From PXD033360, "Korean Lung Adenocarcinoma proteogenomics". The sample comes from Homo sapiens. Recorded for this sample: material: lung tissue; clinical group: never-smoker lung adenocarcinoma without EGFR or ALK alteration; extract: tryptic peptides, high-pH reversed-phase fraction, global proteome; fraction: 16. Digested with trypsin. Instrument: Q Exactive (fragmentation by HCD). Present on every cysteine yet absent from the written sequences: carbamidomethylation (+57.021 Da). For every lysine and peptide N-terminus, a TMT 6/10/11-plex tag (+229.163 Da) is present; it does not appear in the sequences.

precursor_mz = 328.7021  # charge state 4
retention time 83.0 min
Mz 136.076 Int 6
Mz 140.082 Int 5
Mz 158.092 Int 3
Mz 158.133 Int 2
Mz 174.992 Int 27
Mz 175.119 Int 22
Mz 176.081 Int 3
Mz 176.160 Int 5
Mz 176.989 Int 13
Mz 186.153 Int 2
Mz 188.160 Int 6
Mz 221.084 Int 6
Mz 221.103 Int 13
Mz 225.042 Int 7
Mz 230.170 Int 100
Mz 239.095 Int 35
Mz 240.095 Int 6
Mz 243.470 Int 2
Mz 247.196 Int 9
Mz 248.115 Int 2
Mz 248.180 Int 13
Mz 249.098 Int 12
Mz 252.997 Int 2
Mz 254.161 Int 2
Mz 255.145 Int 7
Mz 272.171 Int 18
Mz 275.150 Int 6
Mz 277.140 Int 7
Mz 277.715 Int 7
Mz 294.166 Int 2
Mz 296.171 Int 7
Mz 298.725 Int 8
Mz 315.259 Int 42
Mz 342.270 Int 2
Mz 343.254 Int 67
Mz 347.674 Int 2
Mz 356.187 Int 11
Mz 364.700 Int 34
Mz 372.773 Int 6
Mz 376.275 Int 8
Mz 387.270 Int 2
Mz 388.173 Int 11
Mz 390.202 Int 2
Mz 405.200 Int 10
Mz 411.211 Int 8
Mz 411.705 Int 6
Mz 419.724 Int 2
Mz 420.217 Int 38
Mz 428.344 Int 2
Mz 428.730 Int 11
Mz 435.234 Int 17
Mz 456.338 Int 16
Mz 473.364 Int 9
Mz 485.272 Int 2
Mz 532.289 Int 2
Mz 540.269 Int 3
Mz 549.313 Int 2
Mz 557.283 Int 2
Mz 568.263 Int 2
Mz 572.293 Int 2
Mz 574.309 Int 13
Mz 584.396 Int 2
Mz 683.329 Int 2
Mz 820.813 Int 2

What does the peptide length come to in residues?
Residue count: 8.

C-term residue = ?
R, arginine.

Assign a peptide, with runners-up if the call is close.
LLQHRYPR (prob. 99%)

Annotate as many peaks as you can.
175.12 -> y1; 272.17 -> y2; 435.23 -> y3; 296.17 -> y4^2; 364.70 -> y5^2; 243.47 -> y5^3; 428.73 -> y6^2; 485.27 -> y7^2; 343.25 -> b1; 456.34 -> b2; 584.40 -> b3; 158.09 -> y1-NH3; 254.16 -> y2-H2O; 255.15 -> y2-NH3; 574.31 -> y4-NH3; 356.19 -> y5-NH3^2; 420.22 -> y6-NH3^2; 315.26 -> a1; 428.34 -> a2; 294.17 -> internal HR; 136.08 -> Y immonium; 230.17 -> whole tag

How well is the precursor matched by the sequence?
The computed m/z is 328.7016; the error is therefore +1.4 ppm.

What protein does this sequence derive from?
Phosphatidylserine lipase ABHD16A (ABHD16A, O95870), residues 453 to 460.

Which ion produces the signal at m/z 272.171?
Peak at m/z 272.171, assigned y2: the last 2 residues (PR), charge 1+.

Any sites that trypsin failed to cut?
The sequence shows 1: after R5.